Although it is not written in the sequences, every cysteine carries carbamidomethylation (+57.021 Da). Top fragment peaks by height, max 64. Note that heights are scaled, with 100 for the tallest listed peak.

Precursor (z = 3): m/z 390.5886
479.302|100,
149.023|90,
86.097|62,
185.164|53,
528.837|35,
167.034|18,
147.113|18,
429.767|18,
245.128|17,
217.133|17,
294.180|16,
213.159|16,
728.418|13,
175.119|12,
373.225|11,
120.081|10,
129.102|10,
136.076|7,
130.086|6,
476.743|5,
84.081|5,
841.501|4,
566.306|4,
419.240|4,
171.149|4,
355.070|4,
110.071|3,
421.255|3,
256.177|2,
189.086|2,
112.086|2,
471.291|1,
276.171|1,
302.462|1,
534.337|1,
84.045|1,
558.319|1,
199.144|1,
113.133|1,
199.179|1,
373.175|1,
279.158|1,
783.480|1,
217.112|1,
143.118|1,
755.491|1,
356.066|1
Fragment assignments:
175.12: y1
419.24: y3
373.23: y6 2+
429.77: y7 2+
479.30: y8 2+
528.84: y9 2+
213.16: b2
728.42: y6-NH3
841.50: y7-NH3
421.26: y7-NH3 2+
185.16: a2
171.15: internal-VV-CO
199.14: internal-VV
217.13: internal-PF-CO
245.13: internal-PF
86.10: immonium L/I
112.09: immonium R-NH3
120.08: immonium F
Interpretation: LVVLGIRPFR
Reliability: 99%
Lower-ranked matches: none
Chemical formula: C56H96N16O11
Mass error: -0.4 ppm
Bond coverage: 6 of 9
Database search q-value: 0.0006
From protein: DNA helicase (A0A7M7GE33)
Organism: Nasonia vitripennis
Residues whose order the peaks leave open: G5-R7, P8-F9

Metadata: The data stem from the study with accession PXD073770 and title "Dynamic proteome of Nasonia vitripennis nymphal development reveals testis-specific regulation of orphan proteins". Taxon: Nasonia vitripennis. Digest: trypsin. Instrument = Q Exactive HF.